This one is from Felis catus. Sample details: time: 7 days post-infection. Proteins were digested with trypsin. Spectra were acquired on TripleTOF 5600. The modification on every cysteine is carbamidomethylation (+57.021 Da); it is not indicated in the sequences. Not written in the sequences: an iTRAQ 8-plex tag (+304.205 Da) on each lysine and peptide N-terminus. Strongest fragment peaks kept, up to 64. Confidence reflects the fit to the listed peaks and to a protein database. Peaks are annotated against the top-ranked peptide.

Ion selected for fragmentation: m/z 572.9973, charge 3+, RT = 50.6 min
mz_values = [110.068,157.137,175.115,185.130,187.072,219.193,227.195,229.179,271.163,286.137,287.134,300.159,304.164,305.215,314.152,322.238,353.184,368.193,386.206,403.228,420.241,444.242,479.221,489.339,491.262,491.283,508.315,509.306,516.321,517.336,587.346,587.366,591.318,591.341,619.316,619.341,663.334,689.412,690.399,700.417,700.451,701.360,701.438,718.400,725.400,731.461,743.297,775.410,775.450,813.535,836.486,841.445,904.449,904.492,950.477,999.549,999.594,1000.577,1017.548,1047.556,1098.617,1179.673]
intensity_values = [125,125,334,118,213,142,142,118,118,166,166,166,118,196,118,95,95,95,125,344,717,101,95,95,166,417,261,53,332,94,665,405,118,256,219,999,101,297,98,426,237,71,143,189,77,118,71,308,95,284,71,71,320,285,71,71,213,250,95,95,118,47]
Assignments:
* 304.164 = y2
* 403.228 = y3
* 516.321 = y4
* 587.346 = y5
* 700.451 = y6
* 813.535 = y7
* 999.594 = y9
* 420.241 = b1
* 491.283 = b2
* 619.341 = b3
* 718.400 = b4
* 775.410 = b5
* 1017.548 = b7
* 287.134 = y2-NH3
* 386.206 = y3-NH3
* 999.549 = b7-H2O
* 591.341 = a3
* 185.130 = internal LA
* 187.072 = internal GE
* 300.159 = internal GEL
* 305.215 = tag ion
First choice: DAQVGELLALVER
Confidence: 99%
Theoretical neutral mass: 1715.9725 Da
Explained intensity: 51%
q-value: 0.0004
Stretches of unproven order: E12-R13